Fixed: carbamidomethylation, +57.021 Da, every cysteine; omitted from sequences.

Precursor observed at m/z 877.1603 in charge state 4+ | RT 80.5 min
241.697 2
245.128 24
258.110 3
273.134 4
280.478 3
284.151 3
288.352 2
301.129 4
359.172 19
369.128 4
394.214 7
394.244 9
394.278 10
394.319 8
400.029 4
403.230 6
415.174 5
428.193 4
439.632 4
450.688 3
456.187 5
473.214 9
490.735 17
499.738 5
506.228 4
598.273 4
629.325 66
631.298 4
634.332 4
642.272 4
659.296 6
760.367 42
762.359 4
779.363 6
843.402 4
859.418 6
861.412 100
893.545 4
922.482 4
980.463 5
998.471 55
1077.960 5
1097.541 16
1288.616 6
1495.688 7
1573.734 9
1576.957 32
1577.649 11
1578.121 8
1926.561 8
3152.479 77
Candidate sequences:
  AAPFNNWMEQTEEDLRDTFIVHTMPEVER	0.60
Fragment ions: 403.230 y3, 629.325 y5, 760.367 y6, 861.412 y7, 998.471 y8, 499.738 y8++, 1097.541 y9, 843.402 y7-H2O, 980.463 y8-H2O, 490.735 y8-H2O++, 245.128 int. PF, 258.110 int. EQ, 273.134 int. NW-CO, 301.129 int. NW, 359.172 int. PFN, 415.174 int. NNW, 473.214 int. PFNN, 659.296 int. PFNNW

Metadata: The specimen is from Schistosoma mansoni. Conditions of this sample: material: esophageal fragment; time: adult, 45 days after mouse infection. Digestion of the proteins employed trypsin.